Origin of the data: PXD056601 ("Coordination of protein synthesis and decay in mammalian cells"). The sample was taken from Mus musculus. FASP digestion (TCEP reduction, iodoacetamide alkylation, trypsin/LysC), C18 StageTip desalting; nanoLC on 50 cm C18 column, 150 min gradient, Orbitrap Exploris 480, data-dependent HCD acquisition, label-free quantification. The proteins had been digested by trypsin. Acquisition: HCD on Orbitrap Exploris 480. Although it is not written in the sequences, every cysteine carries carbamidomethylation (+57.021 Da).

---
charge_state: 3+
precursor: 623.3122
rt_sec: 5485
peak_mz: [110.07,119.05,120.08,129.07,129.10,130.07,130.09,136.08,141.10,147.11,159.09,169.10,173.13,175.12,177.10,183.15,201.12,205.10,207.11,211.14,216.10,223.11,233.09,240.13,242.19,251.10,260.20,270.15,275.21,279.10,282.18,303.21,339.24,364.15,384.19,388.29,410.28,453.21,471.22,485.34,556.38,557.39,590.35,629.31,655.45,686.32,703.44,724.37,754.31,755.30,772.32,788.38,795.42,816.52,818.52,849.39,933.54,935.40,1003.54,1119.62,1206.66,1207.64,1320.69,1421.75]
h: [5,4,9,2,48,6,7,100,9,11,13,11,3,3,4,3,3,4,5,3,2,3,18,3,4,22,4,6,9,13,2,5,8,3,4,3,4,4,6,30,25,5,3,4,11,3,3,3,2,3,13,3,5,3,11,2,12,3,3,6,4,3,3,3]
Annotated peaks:
129.10: y(1)-H2O
130.09: y(1)-NH3
136.08: immonium Y
141.10: int(PA-CO)
147.11: y(1)
159.09: immonium W
169.10: int(PA)
183.15: int(PL-CO)
211.14: int(PL)
216.10: int(TN)
242.19: int(LK)
251.10: a(2)
270.15: int(PAT)
275.21: y(2)
279.10: b(2)
282.18: int(APL)
339.24: int(PLK)
384.19: int(PATN)
388.29: y(3)
410.28: int(APLK)
471.22: int(PATNS)
485.34: y(4)
556.38: y(5)
655.45: y(6)
795.42: y(14)++
818.52: y(7)
933.54: y(8)
935.40: b(8)
1119.62: y(9)
1206.66: y(10)
1320.69: y(11)
1421.75: y(12)
Top candidate: YDPATNSWDYVAPLKK (0.99)
Chemical formula: C87H126N20O26 | Theoretical neutral mass: 1866.9152 Da | Bonds covered: 13 of 15 | Source protein: Kelch-like protein 22 (Klhl22, Q99JN2) | Location: 419-434 | Observed mass: 1866.915 Da